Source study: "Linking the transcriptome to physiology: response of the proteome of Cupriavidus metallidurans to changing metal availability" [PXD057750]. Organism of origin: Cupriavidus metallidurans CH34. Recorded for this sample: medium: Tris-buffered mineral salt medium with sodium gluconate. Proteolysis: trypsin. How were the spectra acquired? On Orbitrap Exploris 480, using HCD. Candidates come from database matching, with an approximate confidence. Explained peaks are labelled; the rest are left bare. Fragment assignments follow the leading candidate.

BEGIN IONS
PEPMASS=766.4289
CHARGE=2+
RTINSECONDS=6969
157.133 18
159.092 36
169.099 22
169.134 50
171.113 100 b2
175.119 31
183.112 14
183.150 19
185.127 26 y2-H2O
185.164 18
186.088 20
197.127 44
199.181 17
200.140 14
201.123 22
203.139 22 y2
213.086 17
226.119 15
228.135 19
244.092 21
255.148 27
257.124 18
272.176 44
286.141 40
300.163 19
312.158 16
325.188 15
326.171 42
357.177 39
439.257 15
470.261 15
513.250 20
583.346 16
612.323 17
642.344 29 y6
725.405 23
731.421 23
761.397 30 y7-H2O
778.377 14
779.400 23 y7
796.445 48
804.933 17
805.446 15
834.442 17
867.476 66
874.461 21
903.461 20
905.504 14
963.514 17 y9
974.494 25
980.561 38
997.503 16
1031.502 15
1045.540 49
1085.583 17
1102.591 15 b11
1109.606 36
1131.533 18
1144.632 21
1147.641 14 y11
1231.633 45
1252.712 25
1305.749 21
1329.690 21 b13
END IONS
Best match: VAVDALLAHPDVQAL
Match confidence: 99%
Other candidates: nothing close
Mass error: +1.7 ppm; Bond coverage: 7 of 14; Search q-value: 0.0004; Source protein: methylmalonate-semialdehyde dehydrogenase (CoA acylating) (mmsA, Q1LRY4); Protein positions: 215-229; Organism: Cupriavidus metallidurans; Neutral mass: 1530.843 Da; Order not shown by the fragments: V1-A2, V3-D4, A5-L6, L7-A8, P10-D11, V12-Q13, A14-L15